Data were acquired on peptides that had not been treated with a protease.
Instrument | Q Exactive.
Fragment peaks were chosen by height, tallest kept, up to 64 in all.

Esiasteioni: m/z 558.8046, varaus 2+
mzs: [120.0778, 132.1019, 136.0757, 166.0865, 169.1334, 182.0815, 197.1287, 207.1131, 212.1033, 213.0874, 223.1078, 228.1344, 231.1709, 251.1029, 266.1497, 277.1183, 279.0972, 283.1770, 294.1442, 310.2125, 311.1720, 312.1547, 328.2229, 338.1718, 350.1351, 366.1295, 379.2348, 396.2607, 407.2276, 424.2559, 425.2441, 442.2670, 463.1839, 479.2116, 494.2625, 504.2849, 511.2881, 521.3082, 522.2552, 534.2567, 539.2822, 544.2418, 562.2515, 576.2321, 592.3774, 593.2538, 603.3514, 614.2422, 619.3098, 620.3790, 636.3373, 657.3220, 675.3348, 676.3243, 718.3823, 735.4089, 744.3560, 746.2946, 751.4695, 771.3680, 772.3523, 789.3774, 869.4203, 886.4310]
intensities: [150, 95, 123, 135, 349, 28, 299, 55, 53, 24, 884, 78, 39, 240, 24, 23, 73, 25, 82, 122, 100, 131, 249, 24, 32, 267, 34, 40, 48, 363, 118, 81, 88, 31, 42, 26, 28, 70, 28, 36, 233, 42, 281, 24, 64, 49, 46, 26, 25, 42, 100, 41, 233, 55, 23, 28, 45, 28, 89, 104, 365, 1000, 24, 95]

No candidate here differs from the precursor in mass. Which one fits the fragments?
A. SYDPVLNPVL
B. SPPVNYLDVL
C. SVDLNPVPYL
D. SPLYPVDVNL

SYDPVLNPVL (A). Tally of matched b and y ions: 12 for A, 3 for B, 1 for C and 1 for D.

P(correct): 99%
Explained peaks:
132.10 y1
231.17 y2
328.22 y3
442.27 y4
751.47 y7
251.10 b2
366.13 b3
463.18 b4
562.25 b5
675.33 b6
789.38 b7
886.43 b8
310.21 y3-H2O
424.26 y4-H2O
425.24 y4-NH3
544.24 b5-H2O
657.32 b6-H2O
771.37 b7-H2O
772.35 b7-NH3
223.11 a2
534.26 a5
169.13 PV-CO internal
197.13 PV internal
212.10 NP internal
213.09 DP internal
228.13 LN internal
279.10 YD internal
311.17 NPV internal
312.15 DPV internal
521.31 PVLNP internal
620.38 PVLNPV internal
136.08 Imm-Y